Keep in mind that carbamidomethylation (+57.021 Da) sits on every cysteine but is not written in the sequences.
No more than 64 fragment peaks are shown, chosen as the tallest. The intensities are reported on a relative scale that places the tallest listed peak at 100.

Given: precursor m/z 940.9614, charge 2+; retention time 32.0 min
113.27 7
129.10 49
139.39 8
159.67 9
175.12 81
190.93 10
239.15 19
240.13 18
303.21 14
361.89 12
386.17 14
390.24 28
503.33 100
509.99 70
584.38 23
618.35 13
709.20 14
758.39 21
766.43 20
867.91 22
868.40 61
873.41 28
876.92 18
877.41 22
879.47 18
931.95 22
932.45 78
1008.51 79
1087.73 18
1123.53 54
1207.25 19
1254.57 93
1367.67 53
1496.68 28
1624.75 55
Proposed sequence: KQQELMDENFDLSKR
Certainty: 99%
Close rivals: none in contention
PTMs: none | Calculated monoisotopic mass: 1879.9098 Da | Mass error: -0.8 ppm | Bond coverage: 13 of 14 | Source protein: Calcium-binding and coiled-coil domain-containing protein 2 (CALCOCO2, Q13137)
Marked peaks:
y1 175.12
b2-H2O 239.15
b2-NH3 240.13
y2 303.21
int QQE 386.17
y3 390.24
y4 503.33
y5 618.35
b6 758.39
y14-H2O^2 867.91
y14-NH3^2 868.40
b7 873.41
y14^2 876.92
y14^2 iso1 877.41
y7 879.47
prec-H2O^2 931.95
prec-NH3^2 932.45
y8 1008.51
y9 1123.53
y10 1254.57
y11 1367.67
y12 1496.68
y13 1624.75

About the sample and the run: Sample species: Homo sapiens. Digestion: trypsin. For these spectra the fragmentation method was HCD.